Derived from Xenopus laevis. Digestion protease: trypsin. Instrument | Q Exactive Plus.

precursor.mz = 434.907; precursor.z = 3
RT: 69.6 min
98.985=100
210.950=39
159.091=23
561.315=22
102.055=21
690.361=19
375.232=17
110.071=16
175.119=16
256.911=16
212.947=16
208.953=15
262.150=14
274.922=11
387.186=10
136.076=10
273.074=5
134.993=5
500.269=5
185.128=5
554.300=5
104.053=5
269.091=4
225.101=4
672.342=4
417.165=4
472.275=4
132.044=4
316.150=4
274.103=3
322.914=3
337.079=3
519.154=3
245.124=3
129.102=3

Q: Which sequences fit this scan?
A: LASDLLEWISR
Certainty: 0.99
Close rivals: none close

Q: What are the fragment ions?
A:
159.091 imm. W
561.315 y4
102.055 imm. E
690.361 y5
375.232 y3
175.119 y1
262.150 y2
387.186 b4
500.269 b5
185.128 b2
672.342 y5-H2O
472.275 a5
316.150 int SDL
274.103 int ASD
245.124 y2-NH3

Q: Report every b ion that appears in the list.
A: b2, b4 and b5.

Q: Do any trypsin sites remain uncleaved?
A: None present.

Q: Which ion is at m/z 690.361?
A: m/z 690.361 is assigned as y5, that is, the last 5 residues (EWISR), charge 1+.

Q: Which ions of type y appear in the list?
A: y1, y2, y3, y4 and y5.